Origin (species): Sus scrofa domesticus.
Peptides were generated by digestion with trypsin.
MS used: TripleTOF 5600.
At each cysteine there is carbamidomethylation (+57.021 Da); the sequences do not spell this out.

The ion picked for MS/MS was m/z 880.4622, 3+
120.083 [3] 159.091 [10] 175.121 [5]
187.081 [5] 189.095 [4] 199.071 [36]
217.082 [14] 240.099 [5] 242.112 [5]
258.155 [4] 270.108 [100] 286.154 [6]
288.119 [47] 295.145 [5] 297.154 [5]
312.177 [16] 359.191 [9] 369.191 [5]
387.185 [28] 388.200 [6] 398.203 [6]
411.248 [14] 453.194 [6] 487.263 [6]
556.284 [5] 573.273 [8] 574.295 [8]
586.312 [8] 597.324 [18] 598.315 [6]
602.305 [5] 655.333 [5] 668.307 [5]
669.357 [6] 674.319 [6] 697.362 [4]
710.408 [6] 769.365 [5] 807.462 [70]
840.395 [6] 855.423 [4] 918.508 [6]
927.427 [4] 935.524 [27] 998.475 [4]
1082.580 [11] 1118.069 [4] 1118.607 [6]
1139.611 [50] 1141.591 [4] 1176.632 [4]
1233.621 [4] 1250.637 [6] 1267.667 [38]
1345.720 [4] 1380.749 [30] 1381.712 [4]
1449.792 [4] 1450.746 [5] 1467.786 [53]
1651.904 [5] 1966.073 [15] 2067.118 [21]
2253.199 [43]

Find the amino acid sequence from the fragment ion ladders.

The precursor has m/z 880.4622 and charge 3+, which gives a neutral mass of 2638.365 Da.

y series read C-terminus first; origin at water plus a proton (19.018):
y1 175.121: +156.103 = R
y2 312.177: +137.056 = H
y3 411.248: +99.071 = V
y4 597.324: +186.076 = W
y5 710.408: +113.084 = L/I
y6 807.462: +97.054 = P
y7 935.524: +128.062 = Q
y8 1082.580: +147.056 = F
y9 1139.611: +57.031 = G
y10 1267.667: +128.056 = Q
y11 1380.749: +113.082 = L/I
y12 1467.786: +87.037 = S
y14 1651.904: +184.118 = a gap (could be A + L/I, in either order)
y 1966.073: +314.169 = a gap (could be K + W, in either order)
y 2067.118: +101.045 = T
y 2253.199: +186.081 = W
End of the y ladder to MH+: 386.17 = a stretch of undetermined residues

b fragments, read from the N-terminus, starting with one proton (1.007):
b2 217.082: +216.075 = a gap (could be D + T, or E + S, in either order)
b3 288.119: +71.037 = A
b4 387.185: +99.066 = V
b5 573.273: +186.088 = W
b6 674.319: +101.046 = T

These steps get as far as <216.075>AVWT<314.169><184.118>SLQGFQPLWVHR, leaving the gaps open. Any L could be I.

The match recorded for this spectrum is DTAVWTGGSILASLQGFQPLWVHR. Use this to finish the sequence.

216.075 = DT (calculated 216.075)
314.169 = GGSI (calculated 314.159)
184.118 = LA (calculated 184.121)
The peptide's calculated mass is 2638.366 Da.

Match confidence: 99%
Assignments:
ion	m/z
imm F	120.083
imm W	159.091
y1	175.121
b2-H2O	199.071
b2	217.082
b3-H2O	270.108
VW internal	286.154
b3	288.119
y2	312.177
a4	359.191
b4	387.185
y3	411.248
b5	573.273
y4	597.324
b6	674.319
y5	710.408
y6	807.462
y7-NH3	918.508
y7	935.524
y8	1082.580
y9	1139.611
y21++	1176.632
y10-NH3	1250.637
y10	1267.667
y11	1380.749
y12-H2O	1449.792
y12-NH3	1450.746
y12	1467.786
y14	1651.904
y18	1966.073
y19	2067.118
y20	2253.199